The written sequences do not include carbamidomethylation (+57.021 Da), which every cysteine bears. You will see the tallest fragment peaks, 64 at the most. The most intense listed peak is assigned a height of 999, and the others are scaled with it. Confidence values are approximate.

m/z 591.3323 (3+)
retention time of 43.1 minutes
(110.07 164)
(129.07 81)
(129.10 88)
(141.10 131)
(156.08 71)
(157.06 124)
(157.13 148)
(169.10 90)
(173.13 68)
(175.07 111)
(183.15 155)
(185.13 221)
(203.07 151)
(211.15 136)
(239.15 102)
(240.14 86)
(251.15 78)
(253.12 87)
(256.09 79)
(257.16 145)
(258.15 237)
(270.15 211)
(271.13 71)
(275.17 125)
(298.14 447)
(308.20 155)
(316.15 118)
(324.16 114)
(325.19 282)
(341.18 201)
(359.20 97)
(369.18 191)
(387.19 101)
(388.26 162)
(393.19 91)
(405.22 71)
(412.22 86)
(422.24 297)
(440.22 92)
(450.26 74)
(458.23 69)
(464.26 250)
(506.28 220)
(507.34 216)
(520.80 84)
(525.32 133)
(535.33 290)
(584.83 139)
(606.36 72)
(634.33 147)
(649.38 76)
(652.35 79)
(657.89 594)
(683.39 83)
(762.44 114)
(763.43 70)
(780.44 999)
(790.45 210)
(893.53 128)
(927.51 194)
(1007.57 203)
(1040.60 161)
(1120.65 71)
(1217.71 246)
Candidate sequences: {"N(deam)SLAAPPLNLPSAHLQK": 0.99}
Monoisotopic mass: 1770.9628 Da
Error: +6.9 ppm
Bond coverage: 13 of 16
Organism: Homo sapiens
Annotated peaks: 275.17 -> y2 | 388.26 -> y3 | 525.32 -> y4 | 683.39 -> y6 | 780.44 -> y7 | 893.53 -> y8 | 1007.57 -> y9 | 1120.65 -> y10 | 1217.71 -> y11 | 657.89 -> y12²⁺ | 203.07 -> b2 | 316.15 -> b3 | 387.19 -> b4 | 458.23 -> b5 | 129.10 -> y1-H2O | 257.16 -> y2-H2O | 258.15 -> y2-NH3 | 762.44 -> y7-H2O | 649.38 -> y12-NH3²⁺ | 298.14 -> b3-H2O | 369.18 -> b4-H2O | 440.22 -> b5-H2O | 175.07 -> a2 | 359.20 -> a4 | 141.10 -> int. AP-CO | 157.13 -> int. LA-CO | 169.10 -> int. AP | 183.15 -> int. PL-CO | 185.13 -> int. LA | 211.15 -> int. PL | 240.14 -> int. AAP | 251.15 -> int. HL | 308.20 -> int. PPL | 325.19 -> int. PLN | 393.19 -> int. PSAH | 412.22 -> int. NLPS | 422.24 -> int. PPLN | 506.28 -> int. PSAHL | 535.33 -> int. PPLNL | 634.33 -> int. PSAHLQ | 110.07 -> imm(H)

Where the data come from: Biological source: Homo sapiens. Enzyme: trypsin. How were the ions fragmented? By HCD.